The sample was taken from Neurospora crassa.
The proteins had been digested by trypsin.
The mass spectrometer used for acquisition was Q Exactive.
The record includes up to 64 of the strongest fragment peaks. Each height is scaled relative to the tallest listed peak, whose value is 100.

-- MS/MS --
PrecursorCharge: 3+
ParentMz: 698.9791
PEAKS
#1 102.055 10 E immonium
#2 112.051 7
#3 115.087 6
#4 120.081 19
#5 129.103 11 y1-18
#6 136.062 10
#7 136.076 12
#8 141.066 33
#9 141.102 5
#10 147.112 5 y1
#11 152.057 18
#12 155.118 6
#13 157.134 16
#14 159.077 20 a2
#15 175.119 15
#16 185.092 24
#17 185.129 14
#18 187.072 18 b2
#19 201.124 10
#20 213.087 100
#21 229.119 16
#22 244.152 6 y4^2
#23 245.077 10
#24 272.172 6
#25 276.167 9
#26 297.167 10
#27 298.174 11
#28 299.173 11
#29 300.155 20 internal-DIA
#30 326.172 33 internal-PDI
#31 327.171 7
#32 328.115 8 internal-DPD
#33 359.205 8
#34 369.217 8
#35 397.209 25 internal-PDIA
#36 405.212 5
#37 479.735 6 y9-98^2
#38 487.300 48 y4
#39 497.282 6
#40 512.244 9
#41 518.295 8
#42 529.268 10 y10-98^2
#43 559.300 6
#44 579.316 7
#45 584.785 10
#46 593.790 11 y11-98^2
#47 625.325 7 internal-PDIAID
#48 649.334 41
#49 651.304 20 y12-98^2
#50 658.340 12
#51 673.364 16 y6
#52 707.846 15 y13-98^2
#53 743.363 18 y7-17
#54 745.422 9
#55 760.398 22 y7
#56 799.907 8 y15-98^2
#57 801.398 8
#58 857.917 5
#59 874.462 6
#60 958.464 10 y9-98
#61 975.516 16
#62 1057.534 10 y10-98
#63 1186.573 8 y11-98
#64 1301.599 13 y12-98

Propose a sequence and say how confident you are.
#1 ADPDIAIDEVS[Phospho]ESGEPSRK: 95%

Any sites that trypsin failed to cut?
Missed after R18; count 1.